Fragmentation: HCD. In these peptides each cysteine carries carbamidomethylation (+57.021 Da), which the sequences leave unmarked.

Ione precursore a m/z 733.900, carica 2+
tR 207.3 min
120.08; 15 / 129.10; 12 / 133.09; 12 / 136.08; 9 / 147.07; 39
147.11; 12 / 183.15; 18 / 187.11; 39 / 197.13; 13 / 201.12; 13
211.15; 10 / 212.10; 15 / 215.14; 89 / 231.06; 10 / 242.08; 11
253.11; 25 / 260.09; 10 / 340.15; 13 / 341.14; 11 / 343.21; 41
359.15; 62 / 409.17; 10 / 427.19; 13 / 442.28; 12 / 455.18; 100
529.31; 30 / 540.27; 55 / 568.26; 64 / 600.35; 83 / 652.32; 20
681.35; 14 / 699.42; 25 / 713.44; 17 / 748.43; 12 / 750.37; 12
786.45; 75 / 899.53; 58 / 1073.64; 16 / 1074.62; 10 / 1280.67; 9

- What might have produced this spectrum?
    [-17.0265]-QIDDILSVASVRPA	99%

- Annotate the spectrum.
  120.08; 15 unassigned / 129.10; 12 unassigned / 133.09; 12 unassigned / 136.08; 9 unassigned / 147.07; 39 unassigned
147.11; 12 unassigned / 183.15; 18 unassigned / 187.11; 39 y2 / 197.13; 13 a2 / 201.12; 13 internal LS
211.15; 10 unassigned / 212.10; 15 unassigned / 215.14; 89 unassigned / 231.06; 10 internal DD / 242.08; 11 unassigned
253.11; 25 unassigned / 260.09; 10 unassigned / 340.15; 13 b3 / 341.14; 11 unassigned / 343.21; 41 y3
359.15; 62 unassigned / 409.17; 10 unassigned / 427.19; 13 a4 / 442.28; 12 y4 / 455.18; 100 b4
529.31; 30 y5 / 540.27; 55 a5 / 568.26; 64 b5 / 600.35; 83 y6 / 652.32; 20 unassigned
681.35; 14 b6 / 699.42; 25 y7 / 713.44; 17 unassigned / 748.43; 12 unassigned / 750.37; 12 b7-H2O
786.45; 75 y8 / 899.53; 58 y9 / 1073.64; 16 unassigned / 1074.62; 10 unassigned / 1280.67; 9 unassigned